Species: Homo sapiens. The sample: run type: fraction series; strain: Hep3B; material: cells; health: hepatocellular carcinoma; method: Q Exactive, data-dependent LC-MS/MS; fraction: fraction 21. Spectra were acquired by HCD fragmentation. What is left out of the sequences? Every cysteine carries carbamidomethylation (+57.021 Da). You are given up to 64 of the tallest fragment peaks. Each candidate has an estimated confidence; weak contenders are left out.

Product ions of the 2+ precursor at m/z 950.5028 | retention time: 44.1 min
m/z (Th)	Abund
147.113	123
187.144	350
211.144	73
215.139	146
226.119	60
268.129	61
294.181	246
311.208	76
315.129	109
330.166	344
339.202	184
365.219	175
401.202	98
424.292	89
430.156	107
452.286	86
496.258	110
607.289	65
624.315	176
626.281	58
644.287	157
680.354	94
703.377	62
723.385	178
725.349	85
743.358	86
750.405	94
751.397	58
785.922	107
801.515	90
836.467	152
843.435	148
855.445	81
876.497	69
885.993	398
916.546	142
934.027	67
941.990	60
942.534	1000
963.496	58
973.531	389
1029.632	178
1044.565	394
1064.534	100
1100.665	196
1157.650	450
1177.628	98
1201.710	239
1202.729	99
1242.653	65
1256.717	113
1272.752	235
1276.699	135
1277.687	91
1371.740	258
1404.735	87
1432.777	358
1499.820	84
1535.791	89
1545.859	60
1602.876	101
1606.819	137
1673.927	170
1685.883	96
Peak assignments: y10 (1157.65) | y9 (1044.57) | y8 (973.53) | a2 (187.14) | b3 (330.17) | y12 (1371.74) | y2 (294.18) | y6 (723.39) | y5 (624.32) | y3 (365.22) | b6 (644.29) | y7 (836.47) | y15²⁺ (843.44) | b2 (215.14) | b15 (1606.82) | b12 (1276.70) | y1 (147.11) | y11 (1256.72) | y4 (496.26) | internal DAQ (315.13) | y14²⁺ (785.92) | internal DAQD (430.16) | b10 (1064.53) | b4 (401.20) | b11 (1177.63) | y15 (1685.88) | y13²⁺ (750.41) | b14 (1535.79) | b13 (1404.74) | b7 (743.36) | b7-H2O (725.35) | y13 (1499.82) | y5-NH3 (607.29) | precursor-NH3²⁺ (941.99) | b6-H2O (626.28)
ID: TLDAQDVLAHLVQMAFK 99%
Elemental formula: C85H138N22O25S | Monoisotopic mass: 1898.9924 Da | Share of listed intensity explained: 55% | Backbone bonds with an ion: 15 of 16 | Source protein: Afadin (AFDN, P55196) | Protein positions: 712-728 | Species: Homo sapiens | Precursor neutral mass: 1898.991 Da